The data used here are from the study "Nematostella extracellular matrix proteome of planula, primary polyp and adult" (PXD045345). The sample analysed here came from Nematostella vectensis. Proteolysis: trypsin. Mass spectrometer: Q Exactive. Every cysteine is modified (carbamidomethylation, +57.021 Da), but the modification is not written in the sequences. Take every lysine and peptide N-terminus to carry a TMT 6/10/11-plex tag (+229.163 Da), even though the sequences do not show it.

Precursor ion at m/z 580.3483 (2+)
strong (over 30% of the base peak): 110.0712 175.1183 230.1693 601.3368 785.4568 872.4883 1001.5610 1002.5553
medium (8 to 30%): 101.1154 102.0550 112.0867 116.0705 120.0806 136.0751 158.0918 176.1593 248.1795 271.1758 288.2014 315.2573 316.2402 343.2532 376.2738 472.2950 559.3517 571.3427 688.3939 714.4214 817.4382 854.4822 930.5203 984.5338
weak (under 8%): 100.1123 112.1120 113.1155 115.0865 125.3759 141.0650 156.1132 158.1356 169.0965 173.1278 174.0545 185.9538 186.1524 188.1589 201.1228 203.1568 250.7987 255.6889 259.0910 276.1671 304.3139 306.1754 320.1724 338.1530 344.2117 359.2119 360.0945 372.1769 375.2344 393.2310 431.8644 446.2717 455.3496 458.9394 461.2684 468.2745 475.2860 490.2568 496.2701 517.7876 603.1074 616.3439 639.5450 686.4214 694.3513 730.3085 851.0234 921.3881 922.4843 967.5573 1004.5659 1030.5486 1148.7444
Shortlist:
1) LEELASIR [99%]
PTMs: only the fixed ones; Molecular formula: C48[13C]4H91N12[15N]O16; Precursor mass error: +0.8 ppm; Matched intensity: 49%; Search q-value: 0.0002; From protein: Uncharacterized protein (NEMVEDRAFT_v1g201177, A7RRU3); Neutral mass: 1158.682 Da
Labelled peaks:
  102.0550 immonium E
  112.0867 immonium R-NH3
  158.0918 y1-NH3
  175.1183 y1
  230.1693 intact tag
  271.1758 y2-NH3
  288.2014 y2
  315.2573 a1
  343.2532 b1
  372.1769 EEL internal
  375.2344 y3
  446.2717 y4
  472.2950 b2
  559.3517 y5
  571.3427 p-H2O++
  601.3368 b3
  686.4214 a4
  688.3939 y6
  714.4214 b4
  785.4568 b5
  817.4382 y7
  854.4822 b6-H2O
  872.4883 b6
  967.5573 b7-H2O